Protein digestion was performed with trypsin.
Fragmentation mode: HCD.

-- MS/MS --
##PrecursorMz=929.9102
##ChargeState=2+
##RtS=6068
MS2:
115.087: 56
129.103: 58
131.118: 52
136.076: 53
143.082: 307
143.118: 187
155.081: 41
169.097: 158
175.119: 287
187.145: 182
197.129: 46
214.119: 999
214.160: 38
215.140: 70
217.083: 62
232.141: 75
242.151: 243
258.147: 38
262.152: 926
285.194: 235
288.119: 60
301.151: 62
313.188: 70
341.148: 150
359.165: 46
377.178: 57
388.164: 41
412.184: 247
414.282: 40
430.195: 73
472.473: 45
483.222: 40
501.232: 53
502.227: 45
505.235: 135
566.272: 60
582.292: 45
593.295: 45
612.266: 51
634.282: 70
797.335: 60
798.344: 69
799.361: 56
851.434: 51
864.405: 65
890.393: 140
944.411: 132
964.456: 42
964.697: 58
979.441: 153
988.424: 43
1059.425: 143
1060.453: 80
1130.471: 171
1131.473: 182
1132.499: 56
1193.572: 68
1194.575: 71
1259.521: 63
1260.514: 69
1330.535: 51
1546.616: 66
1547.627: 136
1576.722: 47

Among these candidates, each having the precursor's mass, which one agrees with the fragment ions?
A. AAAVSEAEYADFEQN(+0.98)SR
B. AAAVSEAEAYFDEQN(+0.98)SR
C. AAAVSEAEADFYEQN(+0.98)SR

(C)

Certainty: very strong
Identified fragments: 214.119 is b3, 262.152 is y2, 143.082 is b2, 175.119 is y1, 242.151 is internal AAV, 285.194 is a4, 1131.473 is y9 isotope, 1130.471 is y9, 1059.425 is y8, 505.235 is y4, 944.411 is y7, 634.282 is y5, 313.188 is b4, 1260.514 is y10 isotope, 1546.616 is y13, 1259.521 is y10, 217.083 is internal SE, 797.335 is y6, 288.119 is internal SEA, 377.178 is y3, 115.087 is a2, 136.076 is Y immonium, 1330.535 is y11, 359.165 is y3-H2O, 582.292 is b7-H2O, 258.147 is internal AVS